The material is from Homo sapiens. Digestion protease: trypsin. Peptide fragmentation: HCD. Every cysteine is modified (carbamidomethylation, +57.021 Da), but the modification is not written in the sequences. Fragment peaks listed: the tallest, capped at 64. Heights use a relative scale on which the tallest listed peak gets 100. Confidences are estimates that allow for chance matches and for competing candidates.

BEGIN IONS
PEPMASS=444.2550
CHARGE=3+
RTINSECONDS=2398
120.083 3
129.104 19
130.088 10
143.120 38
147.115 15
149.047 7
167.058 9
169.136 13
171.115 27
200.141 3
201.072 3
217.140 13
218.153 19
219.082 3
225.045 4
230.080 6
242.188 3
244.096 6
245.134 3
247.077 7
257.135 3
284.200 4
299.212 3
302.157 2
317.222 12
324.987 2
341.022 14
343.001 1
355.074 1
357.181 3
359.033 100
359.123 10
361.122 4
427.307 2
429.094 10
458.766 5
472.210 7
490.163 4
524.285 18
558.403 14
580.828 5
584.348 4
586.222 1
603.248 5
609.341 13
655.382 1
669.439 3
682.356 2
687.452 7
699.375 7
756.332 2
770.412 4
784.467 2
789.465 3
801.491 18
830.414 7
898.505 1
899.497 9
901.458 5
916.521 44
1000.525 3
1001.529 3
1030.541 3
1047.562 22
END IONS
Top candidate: LGLMDNEIKVAK, very high
PTMs: none
Formula: C58H103N15O18S
Calculated monoisotopic mass: 1329.7326 Da
Precursor mass error: +7.9 ppm
Explained intensity: 64%
From protein: Tumor necrosis factor receptor superfamily member 10B (TNFRSF10B, O14763)
Taxon: Homo sapiens
Observed mass: 1329.743 Da
Order taken from the database: I8-K9
Fragment ions: 129.10 -> y1-H2O; 130.09 -> y1-NH3; 143.12 -> a2; 147.12 -> y1; 171.12 -> b2; 200.14 -> y2-H2O; 217.14 -> LM-CO internal; 218.15 -> y2; 219.08 -> MD-CO internal; 230.08 -> DN internal; 242.19 -> IK internal; 244.10 -> NE internal; 245.13 -> LM internal; 247.08 -> MD internal; 284.20 -> b3; 299.21 -> y3-H2O; 302.16 -> GLM internal; 317.22 -> y3; 357.18 -> NEI internal; 359.12 -> DNE internal; 361.12 -> MDN internal; 427.31 -> y4-H2O; 458.77 -> y8 2+; 472.21 -> DNEI internal; 490.16 -> MDNE internal; 524.29 -> y9 2+; 558.40 -> y5; 580.83 -> y10 2+; 609.34 -> y11 2+; 669.44 -> y6-H2O; 687.45 -> y6; 756.33 -> b7-NH3; 784.47 -> y7-NH3; 801.49 -> y7; 898.51 -> y8-H2O; 899.50 -> y8-NH3; 916.52 -> y8; 1030.54 -> y9-NH3; 1047.56 -> y9